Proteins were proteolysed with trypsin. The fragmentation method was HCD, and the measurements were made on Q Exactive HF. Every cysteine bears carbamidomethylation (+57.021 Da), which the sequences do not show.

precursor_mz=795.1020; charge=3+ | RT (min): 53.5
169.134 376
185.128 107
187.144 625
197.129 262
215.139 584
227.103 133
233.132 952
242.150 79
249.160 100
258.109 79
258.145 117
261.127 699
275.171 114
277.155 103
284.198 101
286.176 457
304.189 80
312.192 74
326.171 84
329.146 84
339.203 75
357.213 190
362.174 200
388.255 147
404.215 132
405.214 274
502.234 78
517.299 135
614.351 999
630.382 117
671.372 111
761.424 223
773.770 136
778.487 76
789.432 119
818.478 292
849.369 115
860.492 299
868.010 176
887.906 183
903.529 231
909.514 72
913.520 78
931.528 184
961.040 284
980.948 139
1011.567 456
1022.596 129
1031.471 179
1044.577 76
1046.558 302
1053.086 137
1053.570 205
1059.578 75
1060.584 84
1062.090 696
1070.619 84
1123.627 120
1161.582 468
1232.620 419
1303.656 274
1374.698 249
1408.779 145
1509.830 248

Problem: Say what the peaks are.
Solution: 275.171 is y2 +QK; 388.255 is y3 +L; 517.299 is y4 +E; 614.351 is y5 +P; 818.478 is y14^2+; 868.010 is y15^2+ +V; 903.529 is y16^2+ +A; 961.040 is y17^2+ +D; 1011.567 is y18^2+ +T; 1062.090 is y19^2+ +T; 261.127 is b2 +M(ox)L; 362.174 is b3 +T; 258.145 is y2-17; 1053.086 is y19-18^2+; 197.129 is b2-64; 1509.830 is b14-17; 1046.558 is b19-17^2+; 233.132 is a2; 773.770 is precursor-64^3+; 789.432 is precursor-17^3+; 187.144 is int LT-28; 215.139 is int LT; 227.103 is int PE; 242.150 is int LQ; 284.198 is int AVL

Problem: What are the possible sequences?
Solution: M(ox)LTTDAVLTVLRPVQDPELQK
Match probability: 99%
Alternative assignments: none found

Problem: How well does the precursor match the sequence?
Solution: theoretical_mz=795.1016; error=+0.6 ppm.

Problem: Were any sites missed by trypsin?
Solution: No missed cleavages.